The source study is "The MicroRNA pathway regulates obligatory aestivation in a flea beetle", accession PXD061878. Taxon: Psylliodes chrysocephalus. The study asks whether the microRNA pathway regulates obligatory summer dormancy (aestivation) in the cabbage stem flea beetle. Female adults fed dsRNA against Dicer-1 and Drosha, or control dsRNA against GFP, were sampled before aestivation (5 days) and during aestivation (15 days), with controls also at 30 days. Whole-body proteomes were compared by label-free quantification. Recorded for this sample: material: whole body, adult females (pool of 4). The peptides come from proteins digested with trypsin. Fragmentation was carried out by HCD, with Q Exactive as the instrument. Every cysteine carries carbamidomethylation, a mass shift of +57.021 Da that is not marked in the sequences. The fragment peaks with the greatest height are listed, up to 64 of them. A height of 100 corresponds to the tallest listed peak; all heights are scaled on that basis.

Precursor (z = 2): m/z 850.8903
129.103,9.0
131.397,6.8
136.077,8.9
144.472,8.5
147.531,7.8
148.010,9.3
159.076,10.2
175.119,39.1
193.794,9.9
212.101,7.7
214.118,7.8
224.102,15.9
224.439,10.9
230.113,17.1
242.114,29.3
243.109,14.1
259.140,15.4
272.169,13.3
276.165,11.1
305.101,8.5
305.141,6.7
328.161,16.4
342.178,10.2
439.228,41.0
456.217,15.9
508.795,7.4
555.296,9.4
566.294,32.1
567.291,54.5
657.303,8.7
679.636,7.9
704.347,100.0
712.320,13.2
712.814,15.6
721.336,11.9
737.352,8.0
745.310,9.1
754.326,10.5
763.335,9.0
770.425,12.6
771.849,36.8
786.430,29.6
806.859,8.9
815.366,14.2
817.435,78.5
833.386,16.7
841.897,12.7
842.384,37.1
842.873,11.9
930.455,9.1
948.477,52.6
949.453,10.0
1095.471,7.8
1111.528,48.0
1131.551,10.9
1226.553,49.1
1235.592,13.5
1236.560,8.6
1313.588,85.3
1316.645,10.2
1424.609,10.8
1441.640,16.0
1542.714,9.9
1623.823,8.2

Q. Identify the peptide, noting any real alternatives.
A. ASTQSDYMLHQYTR
Confidence: near certain, 99%
Other possibilities: none in contention

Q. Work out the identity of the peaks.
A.
mz,ion
175.119,y1 +R
276.165,y2 +T
439.228,y3 +Y
567.291,y4 +Q
704.347,y5 +H
817.435,y6 +L
948.477,y7 +M
1111.528,y8 +Y
1226.553,y9 +D
1313.588,y10 +S
657.303,y10^2
1441.640,y11 +Q
721.336,y11^2
1542.714,y12 +T
771.849,y12^2
815.366,y13^2 +S
159.076,b2 +AS
259.140,y2-17
930.455,y7-18
1424.609,y11-17
712.320,y11-18^2
712.814,y11-17^2
763.335,y12-17^2
806.859,y13-17^2
242.114,b3-18
841.897,precursor-18^2
842.384,precursor-17^2
212.101,internal TQ-18
230.113,internal TQ
136.077,imm Y

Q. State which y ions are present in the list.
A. y1, y2, y3, y4, y5, y6, y7, y8, y9, y10, y11, y12 and y13.

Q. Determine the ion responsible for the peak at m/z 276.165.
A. m/z: 276.165 | Ion: y2 | Description: the last 2 residues (TR), charge 1+

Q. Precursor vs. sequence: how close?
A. The calculated m/z equals 850.8885; accordingly, the error equals +2.1 ppm.

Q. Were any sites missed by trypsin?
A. No site was missed.